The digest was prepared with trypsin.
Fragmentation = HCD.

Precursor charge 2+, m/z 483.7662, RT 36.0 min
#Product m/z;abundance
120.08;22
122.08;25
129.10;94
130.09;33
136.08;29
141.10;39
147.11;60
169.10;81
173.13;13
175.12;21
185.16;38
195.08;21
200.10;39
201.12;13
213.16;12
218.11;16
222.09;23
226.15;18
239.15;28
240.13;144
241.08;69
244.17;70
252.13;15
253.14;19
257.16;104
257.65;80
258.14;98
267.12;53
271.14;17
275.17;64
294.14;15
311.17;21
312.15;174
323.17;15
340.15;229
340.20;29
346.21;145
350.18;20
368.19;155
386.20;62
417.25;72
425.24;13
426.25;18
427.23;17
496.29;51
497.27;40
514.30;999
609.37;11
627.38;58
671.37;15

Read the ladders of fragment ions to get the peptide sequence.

The precursor has m/z 483.7662 and charge 2+, which gives a neutral mass of 965.518 Da.

The y series goes from the C-terminus, and its starting value is water plus a proton (19.018):
y1 147.11: +128.09 = K
y2 275.17: +128.06 = Q
y3 346.21: +71.04 = A
y4 417.25: +71.04 = A
y5 514.30: +97.05 = P
y6 627.38: +113.08 = L/I
Step from the final y ion to the whole peptide (MH+): 339.15 = a gap, not read here

Starting from a proton (1.007), the b series reads from the N-terminus:
b? 241.08: +240.07 = a gap, not read here
b? 340.15: +99.07 = V

Partial sequence: <240.07>VLPAAQK. I and L are not distinguished.

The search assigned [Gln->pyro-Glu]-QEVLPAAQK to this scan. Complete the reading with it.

Gap 240.07 -> [Gln->pyro-Glu]-QE (240.075)
Calculated mass 965.518 Da; observed 965.518 Da.

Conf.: very high, 99%
Assignments: 514.30 (y5), 340.15 (b3), 312.15 (a3), 368.19 (int PAAQ), 346.21 (y3), 240.13 (int PAA), 257.16 (y2-H2O), 258.14 (y2-NH3), 129.10 (y1-H2O), 169.10 (int PA), 257.65 (y5²⁺), 417.25 (y4), 241.08 (b2), 275.17 (y2), 147.11 (y1), 627.38 (y6), 497.27 (y5-NH3), 141.10 (int PA-CO), 200.10 (int AQ), 185.16 (int VL-CO), 130.09 (y1-NH3), 271.14 (int AAQ), 213.16 (int VL)